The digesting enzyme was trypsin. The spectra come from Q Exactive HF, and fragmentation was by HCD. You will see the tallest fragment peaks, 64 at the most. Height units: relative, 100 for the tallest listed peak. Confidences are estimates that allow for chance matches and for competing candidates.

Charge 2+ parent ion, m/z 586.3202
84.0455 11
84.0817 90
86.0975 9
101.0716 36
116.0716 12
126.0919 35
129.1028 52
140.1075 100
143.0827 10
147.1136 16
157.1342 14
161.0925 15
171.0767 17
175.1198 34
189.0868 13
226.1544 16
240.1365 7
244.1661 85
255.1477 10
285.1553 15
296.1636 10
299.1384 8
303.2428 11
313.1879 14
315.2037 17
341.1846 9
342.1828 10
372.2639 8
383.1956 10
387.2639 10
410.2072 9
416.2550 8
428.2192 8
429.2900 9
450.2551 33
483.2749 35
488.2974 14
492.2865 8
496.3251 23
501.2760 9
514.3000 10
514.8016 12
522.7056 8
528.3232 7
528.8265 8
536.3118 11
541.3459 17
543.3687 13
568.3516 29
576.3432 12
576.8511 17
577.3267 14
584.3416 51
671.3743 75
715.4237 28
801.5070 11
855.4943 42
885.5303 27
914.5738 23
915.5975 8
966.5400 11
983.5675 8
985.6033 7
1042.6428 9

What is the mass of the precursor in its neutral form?
The expression (m/z − 1.00728) × 2 evaluates to 1170.626 Da.

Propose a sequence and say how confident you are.
STQK(prop)SPATAPK
Confidence in the match: 0.90

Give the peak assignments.
- y1, 147.1136
- y2, 244.1661
- y3, 315.2037
- y4, 416.2550
- y6, 584.3416
- y7, 671.3743
- y8, 855.4943
- y9, 983.5675
- y9²⁺, 492.2865
- b2, 189.0868
- b4, 501.2760
- y1-H2O, 129.1028
- y2-H2O, 226.1544
- y9-NH3, 966.5400
- y9-H2O²⁺, 483.2749
- b2-H2O, 171.0767
- b3-H2O, 299.1384
- a2, 161.0925
- internal PATA, 341.1846
- Q-NH3 immonium, 84.0455
- K-NH3 immonium, 84.0817
- Q immonium, 101.0716

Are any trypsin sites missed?
No.

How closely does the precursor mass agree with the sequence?
Since the calculated m/z is 586.3195, the error works out to +1.2 ppm.

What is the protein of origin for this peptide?
Rho GTPase-activating protein 1 (ARHGAP1, Q07960), residues 219 to 229.

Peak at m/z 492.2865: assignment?
Assignment for m/z 492.2865: y9²⁺, i.e. the last 9 residues (QKSPATAPK), charge 2+.